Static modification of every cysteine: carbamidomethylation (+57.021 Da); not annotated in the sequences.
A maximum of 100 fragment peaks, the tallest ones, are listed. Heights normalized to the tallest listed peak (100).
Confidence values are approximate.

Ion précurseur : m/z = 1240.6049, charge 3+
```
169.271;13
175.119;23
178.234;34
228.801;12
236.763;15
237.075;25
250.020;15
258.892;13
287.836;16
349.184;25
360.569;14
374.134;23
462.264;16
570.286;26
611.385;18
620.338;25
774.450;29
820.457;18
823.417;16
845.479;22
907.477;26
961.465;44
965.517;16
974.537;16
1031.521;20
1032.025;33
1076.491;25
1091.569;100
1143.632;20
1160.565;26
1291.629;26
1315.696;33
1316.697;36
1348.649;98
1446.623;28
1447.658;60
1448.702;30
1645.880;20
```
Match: LRDLLYAQGLGDITDMTNALVGMS(+79.97)PSSSLSALSSR (confidence 90%)
Modified residues: phosphorylation on S24; Error: -0.5 ppm; Matched intensity: 57%; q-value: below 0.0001; From protein: Kinesin-like protein KIF1A (Kif1a, P33173); Neutral mass: 3718.793 Da
Identified fragments: y1 175.119; y3 349.184; y4 462.264; b5 611.385; y6 620.338; b6 774.450; y8 820.457; b7 845.479; y9 907.477; b19^2 1031.521; b19^2+i 1032.025; y11 1091.569; b10 1143.632; y13-H3PO4 1291.629; b12 1315.696; b12+i 1316.697; y14-H3PO4 1348.649; y14 1446.623

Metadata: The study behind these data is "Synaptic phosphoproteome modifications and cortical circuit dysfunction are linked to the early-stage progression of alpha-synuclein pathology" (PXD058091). Species sampled: Mus musculus. Experimental condition: strain: C57; material: sensorimotor cortex homogenate; treatment: alpha-synuclein preformed fibrils; time: 3 months post-injection; extract: phosphopeptide enrichment (PolyMAC). The protease here was trypsin. The peptide ions were fragmented by HCD; the mass spectrometer was Orbitrap Fusion Lumos.